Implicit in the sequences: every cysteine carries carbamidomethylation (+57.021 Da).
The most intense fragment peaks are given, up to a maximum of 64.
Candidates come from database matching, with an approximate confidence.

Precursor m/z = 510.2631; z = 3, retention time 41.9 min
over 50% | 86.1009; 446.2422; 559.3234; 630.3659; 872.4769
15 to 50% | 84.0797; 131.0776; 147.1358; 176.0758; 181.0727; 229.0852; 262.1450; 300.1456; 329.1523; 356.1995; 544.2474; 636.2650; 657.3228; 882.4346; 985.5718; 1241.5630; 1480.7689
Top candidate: ASAENALNQAINNAK, probability 0.60 / ASAENALNQALNNAK, probability 0.30
The sequence fits with Ile and with Leu.
Observed mass: 1527.767 Da
What each peak is (top candidate): [(84.0797, "K-17 immonium"), (131.0776, "a2"), (356.1995, "internal-LNQ"), (446.2422, "y4"), (544.2474, "b6"), (559.3234, "y5"), (630.3659, "y6"), (657.3228, "b7"), (872.4769, "y8"), (882.4346, "b9-17"), (985.5718, "y9")]

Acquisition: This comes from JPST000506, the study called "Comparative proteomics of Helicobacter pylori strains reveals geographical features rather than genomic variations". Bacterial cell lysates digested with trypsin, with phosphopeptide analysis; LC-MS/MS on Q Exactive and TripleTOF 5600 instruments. Sample details: organism: Helicobacter pylori. Protein digestion was performed with trypsin.